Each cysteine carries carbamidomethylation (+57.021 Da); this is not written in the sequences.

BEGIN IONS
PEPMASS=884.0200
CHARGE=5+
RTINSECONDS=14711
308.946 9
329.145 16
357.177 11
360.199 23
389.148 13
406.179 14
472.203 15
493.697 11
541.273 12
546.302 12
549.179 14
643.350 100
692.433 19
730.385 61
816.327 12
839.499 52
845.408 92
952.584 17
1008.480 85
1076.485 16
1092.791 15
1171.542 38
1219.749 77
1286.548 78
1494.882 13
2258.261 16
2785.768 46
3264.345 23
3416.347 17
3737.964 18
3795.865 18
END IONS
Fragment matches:
360.20 → y3+ +NAR
546.30 → y5+ +SV
643.35 → y6+ +P
730.39 → y7+ +S
845.41 → y8+ +D
1008.48 → y9+ +Y
1171.54 → y10+ +Y
1286.55 → y11+ +D
816.33 → b7+
357.18 → y7-NH3++
329.15 → int. AQE
472.20 → int. NELD
Assignment: HEAFESDLAAHQDRVEQIAAIAQELNELDYYDSPSVNAR as its M+1 isotope (confidence 0.20); or HEAFESDLAAHQDRVEQIAAIAQELN[Deamidated]ELDYYDSPSVNAR (confidence 0.10); or HEAFESDLAAHQDRVEQ[Deamidated]IAAIAQELNELDYYDSPSVNAR (confidence 0.10); or HEAFESDLAAHQ[Deamidated]DRVEQIAAIAQELNELDYYDSPSVNAR (confidence 0.10); or anything else (confidence 0.50)
Precursor neutral mass: 4415.064 Da (M+1 peak)

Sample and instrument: The sample was taken from Homo sapiens. Recorded for this sample: material: eutopic endometrial stromal cells; clinical group: control (no endometriosis); method: SILAC spike-in standard, Q Exactive LC-MS/MS. Proteins were digested with trypsin. MS/MS fragmentation: HCD.